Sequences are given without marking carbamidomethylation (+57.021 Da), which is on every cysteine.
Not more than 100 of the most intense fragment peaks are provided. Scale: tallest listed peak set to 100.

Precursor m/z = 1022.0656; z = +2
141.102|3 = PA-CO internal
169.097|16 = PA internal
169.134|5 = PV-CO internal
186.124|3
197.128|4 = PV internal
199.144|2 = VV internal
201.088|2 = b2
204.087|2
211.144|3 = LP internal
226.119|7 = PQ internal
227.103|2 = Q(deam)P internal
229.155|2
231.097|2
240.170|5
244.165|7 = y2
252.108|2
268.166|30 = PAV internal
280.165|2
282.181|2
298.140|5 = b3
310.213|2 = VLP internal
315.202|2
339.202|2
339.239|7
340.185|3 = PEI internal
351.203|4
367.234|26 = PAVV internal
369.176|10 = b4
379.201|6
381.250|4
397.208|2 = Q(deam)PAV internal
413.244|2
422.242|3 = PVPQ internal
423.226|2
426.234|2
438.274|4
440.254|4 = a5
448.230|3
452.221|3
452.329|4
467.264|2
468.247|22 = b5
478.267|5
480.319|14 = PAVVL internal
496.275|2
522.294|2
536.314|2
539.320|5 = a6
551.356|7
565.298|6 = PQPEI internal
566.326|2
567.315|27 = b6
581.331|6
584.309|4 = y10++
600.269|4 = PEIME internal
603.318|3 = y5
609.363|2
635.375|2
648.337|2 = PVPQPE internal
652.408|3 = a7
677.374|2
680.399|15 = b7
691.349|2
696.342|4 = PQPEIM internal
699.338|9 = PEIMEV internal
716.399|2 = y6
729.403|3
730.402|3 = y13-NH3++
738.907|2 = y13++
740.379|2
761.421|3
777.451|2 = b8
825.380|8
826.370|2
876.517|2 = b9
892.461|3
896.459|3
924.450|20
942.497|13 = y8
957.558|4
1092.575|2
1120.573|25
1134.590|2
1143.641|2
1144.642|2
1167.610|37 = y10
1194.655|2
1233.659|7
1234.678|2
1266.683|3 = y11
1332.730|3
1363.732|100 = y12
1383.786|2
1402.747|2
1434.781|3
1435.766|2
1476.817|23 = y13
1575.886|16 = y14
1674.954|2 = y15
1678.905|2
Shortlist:
1. AQ(deam)PAVVLPVPQPEIMEVPK 99%
Modifications: deamidation on Q2
Formula: C94H155N21O27S
Theoretical neutral mass: 2042.1122 Da
Backbone bonds with an ion: 12 of 18
Taxon: Homo sapiens
Measured neutral mass: 2042.117 Da
Residues whose order the peaks leave open: A1-Q2, P10-Q11, P12-E13, M15-V17, P18-K19

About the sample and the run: The sample analysed here came from Homo sapiens. Experimental condition: material: breast milk. These are HCD spectra.